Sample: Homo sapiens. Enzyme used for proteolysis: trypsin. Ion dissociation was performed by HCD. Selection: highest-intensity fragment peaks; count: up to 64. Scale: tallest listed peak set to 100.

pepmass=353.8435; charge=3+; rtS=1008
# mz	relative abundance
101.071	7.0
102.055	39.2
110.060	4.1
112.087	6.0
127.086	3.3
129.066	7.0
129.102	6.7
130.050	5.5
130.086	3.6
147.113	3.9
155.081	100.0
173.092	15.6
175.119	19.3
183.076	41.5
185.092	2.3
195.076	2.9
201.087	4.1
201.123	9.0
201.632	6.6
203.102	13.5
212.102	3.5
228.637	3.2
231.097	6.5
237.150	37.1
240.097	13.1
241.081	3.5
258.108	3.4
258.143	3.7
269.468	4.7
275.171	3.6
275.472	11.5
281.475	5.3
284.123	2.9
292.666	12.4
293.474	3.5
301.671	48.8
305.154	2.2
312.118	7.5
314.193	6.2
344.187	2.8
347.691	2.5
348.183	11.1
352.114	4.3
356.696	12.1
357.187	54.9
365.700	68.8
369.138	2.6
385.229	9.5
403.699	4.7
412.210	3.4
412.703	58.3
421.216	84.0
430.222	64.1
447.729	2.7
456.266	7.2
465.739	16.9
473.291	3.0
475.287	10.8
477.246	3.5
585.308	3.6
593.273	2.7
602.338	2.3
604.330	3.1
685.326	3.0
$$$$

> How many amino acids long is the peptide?
Number of residues: 9.

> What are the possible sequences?
EAEQEAARR, probability 99%

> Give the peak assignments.
| m/z | ion |
|---|---|
| 101.07 | imm(Q) |
| 102.06 | a1 |
| 112.09 | imm(R-17) |
| 173.09 | a2 |
| 175.12 | y1 |
| 183.08 | b2-18 |
| 201.09 | b2 |
| 201.63 | y3^2+ |
| 228.64 | y4-17^2+ |
| 237.15 | y4^2+ |
| 240.10 | EQ-18 internal |
| 258.11 | EQ internal |
| 292.67 | y5-18^2+ |
| 301.67 | y5^2+ |
| 312.12 | b3-18 |
| 314.19 | y2-17 |
| 356.70 | y6-18^2+ |
| 357.19 | y6-17^2+ |
| 365.70 | y6^2+ |
| 385.23 | y3-17 |
| 421.22 | y7-18^2+ |
| 430.22 | y7^2+ |
| 456.27 | y4-17 |
| 465.74 | y8^2+ |
| 473.29 | y4 |
| 585.31 | y5-17 |
| 602.34 | y5 |

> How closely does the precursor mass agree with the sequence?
-1.7 ppm, based on a calculated m/z of 353.8441.